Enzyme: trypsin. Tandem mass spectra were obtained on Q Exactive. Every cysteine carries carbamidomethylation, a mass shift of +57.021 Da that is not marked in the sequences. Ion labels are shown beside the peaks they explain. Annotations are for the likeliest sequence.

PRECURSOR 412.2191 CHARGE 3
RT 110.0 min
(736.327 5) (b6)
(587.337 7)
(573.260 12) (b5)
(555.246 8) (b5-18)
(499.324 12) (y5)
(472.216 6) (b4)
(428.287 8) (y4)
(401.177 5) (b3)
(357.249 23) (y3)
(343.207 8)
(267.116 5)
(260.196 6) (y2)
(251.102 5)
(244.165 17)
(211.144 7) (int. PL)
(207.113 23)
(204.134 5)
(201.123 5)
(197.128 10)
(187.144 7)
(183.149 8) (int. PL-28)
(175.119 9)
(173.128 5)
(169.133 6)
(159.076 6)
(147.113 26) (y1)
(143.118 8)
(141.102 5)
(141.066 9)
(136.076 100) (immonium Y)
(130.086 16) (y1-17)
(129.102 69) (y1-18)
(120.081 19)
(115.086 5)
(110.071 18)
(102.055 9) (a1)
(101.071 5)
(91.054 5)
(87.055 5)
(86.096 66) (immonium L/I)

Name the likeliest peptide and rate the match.
#1 ERDATYAAPLK [99%]

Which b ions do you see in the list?
b3, b4, b5 and b6.